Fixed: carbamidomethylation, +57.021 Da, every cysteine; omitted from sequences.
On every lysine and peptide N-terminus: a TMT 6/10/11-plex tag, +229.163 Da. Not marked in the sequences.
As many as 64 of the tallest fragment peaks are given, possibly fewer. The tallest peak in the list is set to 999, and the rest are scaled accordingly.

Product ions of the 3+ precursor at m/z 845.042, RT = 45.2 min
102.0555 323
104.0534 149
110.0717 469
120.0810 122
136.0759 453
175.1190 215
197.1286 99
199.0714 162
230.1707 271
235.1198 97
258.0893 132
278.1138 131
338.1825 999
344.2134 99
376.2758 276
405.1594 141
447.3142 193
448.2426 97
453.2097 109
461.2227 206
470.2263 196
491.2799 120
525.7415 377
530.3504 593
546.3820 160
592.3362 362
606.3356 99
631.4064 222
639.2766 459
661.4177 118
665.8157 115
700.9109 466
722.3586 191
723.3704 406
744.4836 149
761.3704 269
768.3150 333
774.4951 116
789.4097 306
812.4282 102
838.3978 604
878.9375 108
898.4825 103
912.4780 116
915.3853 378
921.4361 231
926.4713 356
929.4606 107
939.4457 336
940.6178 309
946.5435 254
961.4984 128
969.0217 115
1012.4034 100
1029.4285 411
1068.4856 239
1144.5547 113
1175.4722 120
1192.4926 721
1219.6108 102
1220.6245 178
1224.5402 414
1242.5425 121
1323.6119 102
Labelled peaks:
175.1190	y1
338.1825	y2
453.2097	y3
639.2766	y5
768.3150	y6
915.3853	y7
1029.4285	y8
1192.4926	y9
344.2134	b1
491.2799	b2
723.3704	b4
838.3978	b5
939.4457	b6
1068.4856	b7
1242.5425	b9
1012.4034	y8-NH3
1175.4722	y9-NH3
921.4361	b6-H2O
1224.5402	b9-H2O
1323.6119	b10-H2O
278.1138	int. YN
405.1594	int. TESS
102.0555	Imm-E
104.0534	Imm-M
120.0810	Imm-F
136.0759	Imm-Y
230.1707	intact tag
Sequence: NFTMDTESSVYNFEGEDYR
ID confidence: 99%
Not ruled out: none
Modifications: only the fixed ones; Calculated mass: 2532.0954 Da; Matched intensity: 52%; Backbone bonds with an ion: 15 of 18; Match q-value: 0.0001; Source protein: SWI/SNF related, matrix associated, actin dependent regulator of chromatin, subfamily a, member 5 (Smarca5, A0A8I5ZQQ5); Residues: 701-719; Taxon: Rattus norvegicus; Residues whose order the peaks leave open: T3-M4, G15-E16

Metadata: Organism: Rattus norvegicus. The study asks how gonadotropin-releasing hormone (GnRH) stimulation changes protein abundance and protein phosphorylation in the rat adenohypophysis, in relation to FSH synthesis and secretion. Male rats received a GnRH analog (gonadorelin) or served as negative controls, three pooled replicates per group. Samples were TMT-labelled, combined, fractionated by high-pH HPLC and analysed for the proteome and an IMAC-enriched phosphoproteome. Experimental condition: material: adenohypophysis; multiplexed conditions: negative control and GnRH (gonadorelin) treated. For digestion, trypsin was used. Instrument = Q Exactive HF; fragmentation = HCD.